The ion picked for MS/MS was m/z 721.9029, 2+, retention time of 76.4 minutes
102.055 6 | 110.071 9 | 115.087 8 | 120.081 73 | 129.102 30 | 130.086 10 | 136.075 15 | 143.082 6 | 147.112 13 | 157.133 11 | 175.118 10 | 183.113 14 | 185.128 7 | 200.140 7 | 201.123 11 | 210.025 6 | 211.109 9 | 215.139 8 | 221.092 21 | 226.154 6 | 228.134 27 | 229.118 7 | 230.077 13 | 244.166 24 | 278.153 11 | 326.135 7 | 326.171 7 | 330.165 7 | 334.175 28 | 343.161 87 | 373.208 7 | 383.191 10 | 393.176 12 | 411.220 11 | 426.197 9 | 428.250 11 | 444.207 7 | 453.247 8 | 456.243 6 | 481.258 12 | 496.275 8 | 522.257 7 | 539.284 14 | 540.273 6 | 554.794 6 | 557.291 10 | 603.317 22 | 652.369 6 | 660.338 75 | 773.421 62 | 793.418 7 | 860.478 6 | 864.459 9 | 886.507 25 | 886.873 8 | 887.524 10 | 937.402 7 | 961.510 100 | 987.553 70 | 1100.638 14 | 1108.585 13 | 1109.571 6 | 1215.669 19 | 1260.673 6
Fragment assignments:
129.102 → y1-H2O
130.086 → y1-NH3
147.112 → y1
200.140 → a2
201.123 → internal N[Deamidated]I-CO
211.109 → b2-NH3
215.139 → internal IT
228.134 → b2
229.118 → internal N[Deamidated]I
230.077 → internal NN[Deamidated]
278.153 → y2
326.135 → b3-NH3
326.171 → internal PLD
330.165 → internal N[Deamidated]IT
343.161 → b3
383.191 → internal GPLD
393.176 → y3
428.250 → a4
444.207 → internal NN[Deamidated]IT
456.243 → b4
539.284 → b5-H2O
557.291 → b5
603.317 → y5
652.369 → b6-H2O
660.338 → y6
773.421 → y7
886.507 → y8
987.553 → y9
1100.638 → y10
1215.669 → y11
Candidate: LNN[Deamidated]ITIIGPLDMK
Posterior probability: 90%
Mods: deamidation on N3 | Elemental formula: C64H111N15O20S | Theoretical neutral mass: 1441.7851 Da | Intensity explained: 56% | From protein: Transmembrane protein 106B (TMEM106B, Q9NUM4) | Measured neutral mass: 1441.791 Da | Residues whose order the peaks leave open: L1-N2, P9-L10

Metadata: The sample analysed here came from Homo sapiens. Sample details: material: lung tissue; clinical group: lung adenocarcinoma tumor; method: nanoLC-MS/MS, Q Exactive Plus, data-dependent, label-free. Proteins were subjected to digestion with trypsin. The experiment used HCD for fragmentation.